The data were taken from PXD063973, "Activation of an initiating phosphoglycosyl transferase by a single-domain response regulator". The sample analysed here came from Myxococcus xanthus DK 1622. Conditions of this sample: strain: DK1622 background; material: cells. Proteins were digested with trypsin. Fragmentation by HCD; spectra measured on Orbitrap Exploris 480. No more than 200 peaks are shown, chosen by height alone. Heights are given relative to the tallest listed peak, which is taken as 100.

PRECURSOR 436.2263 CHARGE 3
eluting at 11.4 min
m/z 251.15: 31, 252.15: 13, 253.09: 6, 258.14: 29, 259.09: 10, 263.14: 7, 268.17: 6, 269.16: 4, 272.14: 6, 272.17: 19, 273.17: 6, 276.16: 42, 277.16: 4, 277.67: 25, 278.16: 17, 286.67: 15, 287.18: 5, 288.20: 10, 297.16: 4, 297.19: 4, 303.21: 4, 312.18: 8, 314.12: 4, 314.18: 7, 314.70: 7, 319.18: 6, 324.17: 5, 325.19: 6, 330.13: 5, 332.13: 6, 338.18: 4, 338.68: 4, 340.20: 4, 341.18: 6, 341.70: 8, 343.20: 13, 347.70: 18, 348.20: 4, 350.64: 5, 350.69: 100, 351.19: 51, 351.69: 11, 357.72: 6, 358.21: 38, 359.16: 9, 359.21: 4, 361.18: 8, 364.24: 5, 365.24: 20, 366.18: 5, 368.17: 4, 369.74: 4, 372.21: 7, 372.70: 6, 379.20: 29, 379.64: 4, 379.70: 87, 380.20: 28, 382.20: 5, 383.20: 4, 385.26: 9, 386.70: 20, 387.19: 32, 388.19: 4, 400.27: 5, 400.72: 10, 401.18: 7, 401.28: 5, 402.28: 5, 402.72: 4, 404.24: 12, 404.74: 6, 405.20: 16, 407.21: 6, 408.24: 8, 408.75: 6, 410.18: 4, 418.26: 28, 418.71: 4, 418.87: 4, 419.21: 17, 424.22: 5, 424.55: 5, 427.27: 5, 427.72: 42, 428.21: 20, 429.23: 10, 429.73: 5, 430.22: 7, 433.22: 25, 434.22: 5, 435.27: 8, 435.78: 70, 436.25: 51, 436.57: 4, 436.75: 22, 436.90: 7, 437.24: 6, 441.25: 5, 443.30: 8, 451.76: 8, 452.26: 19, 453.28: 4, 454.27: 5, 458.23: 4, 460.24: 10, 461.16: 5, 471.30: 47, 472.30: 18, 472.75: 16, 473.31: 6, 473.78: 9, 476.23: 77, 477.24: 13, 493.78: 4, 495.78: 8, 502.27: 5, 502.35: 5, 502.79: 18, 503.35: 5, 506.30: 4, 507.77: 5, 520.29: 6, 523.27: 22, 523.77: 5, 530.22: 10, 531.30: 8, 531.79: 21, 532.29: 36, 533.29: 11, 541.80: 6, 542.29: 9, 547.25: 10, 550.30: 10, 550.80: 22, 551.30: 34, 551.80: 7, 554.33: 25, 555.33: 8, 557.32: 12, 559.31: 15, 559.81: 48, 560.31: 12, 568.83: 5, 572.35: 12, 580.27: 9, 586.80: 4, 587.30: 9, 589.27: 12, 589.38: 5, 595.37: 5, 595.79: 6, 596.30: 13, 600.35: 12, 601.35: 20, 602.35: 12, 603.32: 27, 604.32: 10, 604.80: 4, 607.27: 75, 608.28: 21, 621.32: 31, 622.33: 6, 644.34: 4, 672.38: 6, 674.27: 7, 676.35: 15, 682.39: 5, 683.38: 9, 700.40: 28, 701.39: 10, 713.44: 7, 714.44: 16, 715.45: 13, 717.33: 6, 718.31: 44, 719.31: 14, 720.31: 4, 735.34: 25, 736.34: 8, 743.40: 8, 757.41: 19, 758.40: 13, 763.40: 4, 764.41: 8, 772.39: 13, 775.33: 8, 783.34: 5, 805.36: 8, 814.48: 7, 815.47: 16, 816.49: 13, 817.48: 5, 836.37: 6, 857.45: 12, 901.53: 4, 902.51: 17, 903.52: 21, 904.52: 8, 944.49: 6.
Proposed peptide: KTQITQMAEEK [99%]
Precursor mass error: -2.1 ppm
Matched intensity: 29%
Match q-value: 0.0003
Organism: Myxococcus xanthus
Precursor neutral mass: 1305.657 Da
Order not fixed by the main ion series: K1-Q3, E10-K11
Assignments:
ion	m/z
y2	276.16
y3	405.20
y4	476.23
y5	607.27
y6	735.34
y6^2	368.17
y7	836.37
b3	358.21
b4	471.30
b5	572.35
b5^2	286.67
b6	700.40
y2-18	258.14
y3-18	387.19
y4-18	458.23
y5-18	589.27
y6-18	717.33
y6-17	718.31
y6-18^2	359.16
y7-17^2	410.18
b3-18	340.20
b3-17	341.18
b4-18	453.28
b4-17	454.27
b5-18	554.33
b5-18^2	277.67
b5-17^2	278.16
b6-18	682.39
b6-17	683.38
b6-18^2	341.70
b7-18^2	407.21
a4	443.30
p-18^3	430.22
MAE-18 internal	314.12
TQI-18 internal	325.19
AEE internal	330.13
MAE internal	332.13
TQI internal	343.20
y2+i	277.16
b5^2+i	287.18
b3+i	359.21
b4+i	472.30
b4+2i	473.31
y4+i	477.24
y5+i	608.28
y6-17+i	719.31
y6-17+2i	720.31
y6+i	736.34